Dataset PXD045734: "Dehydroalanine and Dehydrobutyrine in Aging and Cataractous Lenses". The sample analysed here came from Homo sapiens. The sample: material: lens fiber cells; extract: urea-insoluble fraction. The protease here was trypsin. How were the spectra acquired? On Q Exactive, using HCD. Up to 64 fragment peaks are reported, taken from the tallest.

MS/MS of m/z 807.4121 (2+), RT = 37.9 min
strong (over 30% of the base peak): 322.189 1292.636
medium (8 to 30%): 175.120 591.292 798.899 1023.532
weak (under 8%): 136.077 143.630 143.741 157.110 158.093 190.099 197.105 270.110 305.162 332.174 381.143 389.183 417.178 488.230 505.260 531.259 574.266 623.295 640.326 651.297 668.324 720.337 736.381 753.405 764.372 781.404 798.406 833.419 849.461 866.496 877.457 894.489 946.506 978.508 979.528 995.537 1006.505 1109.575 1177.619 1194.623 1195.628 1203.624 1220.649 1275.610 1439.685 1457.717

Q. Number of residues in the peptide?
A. Peptide length = 13 residues.

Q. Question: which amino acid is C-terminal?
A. R, that is, arginine.

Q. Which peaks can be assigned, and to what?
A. 175.120 -> y1, 322.189 -> y2, 591.292 -> y5, 720.337 -> y6, 833.419 -> y7, 946.506 -> y8, 1109.575 -> y9, 1457.717 -> y12, 505.260 -> b4, 668.324 -> b5, 781.404 -> b6, 894.489 -> b7, 1023.532 -> b8, 1177.619 -> b10, 1292.636 -> b11, 157.110 -> y1-H2O, 158.093 -> y1-NH3, 305.162 -> y2-NH3, 574.266 -> y5-NH3, 197.105 -> b2-NH3, 488.230 -> b4-NH3, 651.297 -> b5-NH3, 764.372 -> b6-NH3, 877.457 -> b7-NH3, 1006.505 -> b8-NH3, 1275.610 -> b11-NH3, 640.326 -> a5, 753.405 -> a6, 866.496 -> a7, 995.537 -> a8, 798.406 -> precursor-H2O++, 798.899 -> precursor-NH3++, 270.110 -> PGD internal, 417.178 -> PGDF internal, 136.077 -> imm Y

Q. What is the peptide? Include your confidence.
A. {"RGYQYLLEPGDFR": 0.99}

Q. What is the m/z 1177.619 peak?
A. The ion b10 accounts for m/z 1177.619: the first 10 residues (RGYQYLLEPG), charge 1+.

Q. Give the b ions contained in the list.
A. b4, b5, b6, b7, b8, b10 and b11.

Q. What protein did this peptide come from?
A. Beta-crystallin B1 (CRYBB1, P53674), residues 202 to 214.